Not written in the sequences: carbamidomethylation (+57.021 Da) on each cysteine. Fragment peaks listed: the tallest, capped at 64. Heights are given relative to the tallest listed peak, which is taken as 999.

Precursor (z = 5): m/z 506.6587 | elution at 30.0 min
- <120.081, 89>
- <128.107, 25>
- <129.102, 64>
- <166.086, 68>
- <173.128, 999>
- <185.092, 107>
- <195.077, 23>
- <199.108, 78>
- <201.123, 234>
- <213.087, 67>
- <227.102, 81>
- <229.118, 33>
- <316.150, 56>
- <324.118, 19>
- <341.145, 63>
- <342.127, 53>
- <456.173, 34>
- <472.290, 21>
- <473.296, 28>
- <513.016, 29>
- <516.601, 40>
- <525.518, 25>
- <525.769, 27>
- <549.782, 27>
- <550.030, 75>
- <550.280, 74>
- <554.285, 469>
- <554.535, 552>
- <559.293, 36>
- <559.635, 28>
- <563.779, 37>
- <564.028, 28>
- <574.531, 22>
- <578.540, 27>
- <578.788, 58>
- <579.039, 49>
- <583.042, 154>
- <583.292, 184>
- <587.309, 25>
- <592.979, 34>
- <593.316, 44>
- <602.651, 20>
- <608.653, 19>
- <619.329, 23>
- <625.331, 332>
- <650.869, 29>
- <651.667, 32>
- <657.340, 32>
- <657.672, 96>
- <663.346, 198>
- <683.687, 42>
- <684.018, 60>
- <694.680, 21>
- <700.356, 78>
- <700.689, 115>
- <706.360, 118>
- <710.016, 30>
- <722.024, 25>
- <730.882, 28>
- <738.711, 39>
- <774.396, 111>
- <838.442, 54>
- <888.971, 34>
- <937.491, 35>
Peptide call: SLDPENPTKSCKSRGSNLRVHF
Posterior probability: 0.99
Mods: only the fixed ones | Chemical formula: C106H173N35O35S | Calculated monoisotopic mass: 2528.2554 Da | Matched intensity: 55% | Species: Homo sapiens | Observed mass: 2528.257 Da | Order taken from the database: S1-L2, K12-R19, V20-H21
Annotated peaks:
- <120.081, 89> immonium F
- <128.107, 25> n/a
- <129.102, 64> n/a
- <166.086, 68> y1
- <173.128, 999> a2
- <185.092, 107> int. DP-CO
- <195.077, 23> n/a
- <199.108, 78> int. PT
- <201.123, 234> b2
- <213.087, 67> int. DP
- <227.102, 81> int. PE
- <229.118, 33> int. LD
- <316.150, 56> b3
- <324.118, 19> int. DPE-H2O
- <341.145, 63> int. PEN
- <342.127, 53> int. DPE
- <456.173, 34> int. DPEN
- <472.290, 21> n/a
- <473.296, 28> n/a
- <513.016, 29> n/a
- <516.601, 40> y13³⁺
- <525.518, 25> n/a
- <525.769, 27> n/a
- <549.782, 27> n/a
- <550.030, 75> n/a
- <550.280, 74> n/a
- <554.285, 469> n/a
- <554.535, 552> n/a
- <559.293, 36> y14³⁺
- <559.635, 28> n/a
- <563.779, 37> n/a
- <564.028, 28> n/a
- <574.531, 22> n/a
- <578.540, 27> n/a
- <578.788, 58> n/a
- <579.039, 49> n/a
- <583.042, 154> n/a
- <583.292, 184> n/a
- <587.309, 25> n/a
- <592.979, 34> y15³⁺
- <593.316, 44> y15³⁺+i
- <602.651, 20> n/a
- <608.653, 19> n/a
- <619.329, 23> n/a
- <625.331, 332> y16³⁺
- <650.869, 29> y11²⁺
- <651.667, 32> n/a
- <657.340, 32> n/a
- <657.672, 96> n/a
- <663.346, 198> y17³⁺
- <683.687, 42> n/a
- <684.018, 60> n/a
- <694.680, 21> n/a
- <700.356, 78> n/a
- <700.689, 115> n/a
- <706.360, 118> y18³⁺
- <710.016, 30> b19³⁺
- <722.024, 25> n/a
- <730.882, 28> y12²⁺
- <738.711, 39> y19³⁺
- <774.396, 111> y13²⁺
- <838.442, 54> y14²⁺
- <888.971, 34> y15²⁺
- <937.491, 35> y16²⁺

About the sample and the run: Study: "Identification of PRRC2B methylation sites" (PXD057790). Biological source: Homo sapiens. Experimental condition: strain: HEK 293T; extract: chymotrypsin digest. Enzyme used for proteolysis: chymotrypsin. Instrument: Q Exactive (fragmentation by HCD).